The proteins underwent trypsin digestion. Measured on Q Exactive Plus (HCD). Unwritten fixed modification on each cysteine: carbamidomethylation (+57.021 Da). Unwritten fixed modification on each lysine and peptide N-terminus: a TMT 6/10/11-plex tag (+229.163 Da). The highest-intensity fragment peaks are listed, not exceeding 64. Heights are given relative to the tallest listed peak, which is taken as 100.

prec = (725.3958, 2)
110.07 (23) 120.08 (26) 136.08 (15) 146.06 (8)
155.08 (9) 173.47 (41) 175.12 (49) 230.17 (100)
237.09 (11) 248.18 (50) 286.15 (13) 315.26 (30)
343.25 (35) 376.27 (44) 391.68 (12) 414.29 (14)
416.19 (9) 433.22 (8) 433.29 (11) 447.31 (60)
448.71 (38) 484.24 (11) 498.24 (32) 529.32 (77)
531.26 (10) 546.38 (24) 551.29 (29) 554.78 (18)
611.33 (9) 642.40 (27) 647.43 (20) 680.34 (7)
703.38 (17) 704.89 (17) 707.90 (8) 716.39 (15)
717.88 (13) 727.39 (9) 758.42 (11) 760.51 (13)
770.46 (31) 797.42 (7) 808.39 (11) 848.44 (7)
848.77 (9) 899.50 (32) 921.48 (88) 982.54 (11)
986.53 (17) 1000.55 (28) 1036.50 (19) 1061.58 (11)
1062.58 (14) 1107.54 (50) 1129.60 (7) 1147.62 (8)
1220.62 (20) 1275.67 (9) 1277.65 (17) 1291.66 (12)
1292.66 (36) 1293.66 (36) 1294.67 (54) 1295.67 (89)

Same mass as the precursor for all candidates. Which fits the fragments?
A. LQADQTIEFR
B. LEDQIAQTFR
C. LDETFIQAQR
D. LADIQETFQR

D, which is LADIQETFQR. Compare the matched b and y ions: 4 for A, 6 for B, 5 for C and 16 for D.

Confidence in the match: secure, 99%
Matched peaks: y1 175.12; y4 551.29; y5 680.34; y6 808.39; y7 921.48; y8 1036.50; y9 1107.54; b1 343.25; b2 414.29; b3 529.32; b4 642.40; b5 770.46; b6 899.50; b7 1000.55; b8 1147.62; b9 1275.67; y2-17 286.15; y3-17 433.22; b7-18 982.54; b8-18 1129.60; a1 315.26; precursor-18(2+) 716.39; immonium F 120.08; cleaved tag 230.17